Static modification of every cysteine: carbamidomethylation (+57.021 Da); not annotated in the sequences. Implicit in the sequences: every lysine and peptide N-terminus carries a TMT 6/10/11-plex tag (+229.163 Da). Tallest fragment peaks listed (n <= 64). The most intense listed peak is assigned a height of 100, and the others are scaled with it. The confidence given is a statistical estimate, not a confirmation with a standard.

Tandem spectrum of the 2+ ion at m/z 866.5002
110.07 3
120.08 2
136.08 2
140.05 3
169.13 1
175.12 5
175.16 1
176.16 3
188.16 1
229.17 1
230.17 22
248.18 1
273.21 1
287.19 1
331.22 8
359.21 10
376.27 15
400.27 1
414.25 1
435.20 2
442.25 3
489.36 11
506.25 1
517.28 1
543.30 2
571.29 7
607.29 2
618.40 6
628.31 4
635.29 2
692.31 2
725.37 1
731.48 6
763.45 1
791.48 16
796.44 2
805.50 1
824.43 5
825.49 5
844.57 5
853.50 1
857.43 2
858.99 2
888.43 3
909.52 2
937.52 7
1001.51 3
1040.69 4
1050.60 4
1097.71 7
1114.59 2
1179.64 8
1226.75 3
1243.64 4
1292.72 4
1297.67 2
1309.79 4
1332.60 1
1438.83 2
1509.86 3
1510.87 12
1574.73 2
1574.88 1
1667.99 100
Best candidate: EM(+15.99)EGPVLLEIK
Confidence in the match: very strong
Could also be: none
Modifications: oxidation on M2
Molecular formula: C72[13C]8H136N14[15N]2O23S
Calculated monoisotopic mass: 1730.9894 Da
Error: -2.1 ppm
Bonds covered: 9 of 10
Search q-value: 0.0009
Source protein: 2-hydroxyacyl-CoA lyase 2 (NEMVEDRAFT_v1g168076, A7S9N4)
Position in protein: 409-419
Organism: Nematostella vectensis
Neutral mass: 1730.986 Da
Stretches of unproven order: P5-V6
Peak labels:
m/z 230.17: tag ion
m/z 376.27: y(1)
m/z 489.36: y(2)
m/z 359.21: b(1)
m/z 1179.64: b(9)-CH4SO
m/z 331.22: a(1)
m/z 571.29: b(3)-CH4SO
m/z 1097.71: y(8)
m/z 937.52: b(7)-CH4SO
m/z 731.48: y(4)
m/z 618.40: y(3)
m/z 844.57: y(5)
m/z 824.43: b(6)-CH4SO
m/z 1050.60: b(8)-CH4SO
m/z 1040.69: y(7)
m/z 628.31: b(4)-CH4SO
m/z 1243.64: b(9)
m/z 1309.79: y(10)-CH4SO
m/z 1292.72: b(10)-CH4SO
m/z 442.25: b(2)-CH4SO
m/z 888.43: b(6)
m/z 1226.75: y(9)
m/z 1001.51: b(7)
m/z 635.29: b(3)
m/z 692.31: b(4)
m/z 607.29: a(3)
m/z 1114.59: b(8)
m/z 506.25: b(2)
m/z 725.37: b(5)-CH4SO

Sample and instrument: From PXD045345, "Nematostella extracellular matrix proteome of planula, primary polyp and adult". Sample source (organism): Nematostella vectensis. Experimental condition: material: decellularized mesoglea (extracellular matrix). enzyme=trypsin. The experiment used Q Exactive as its mass spectrometer.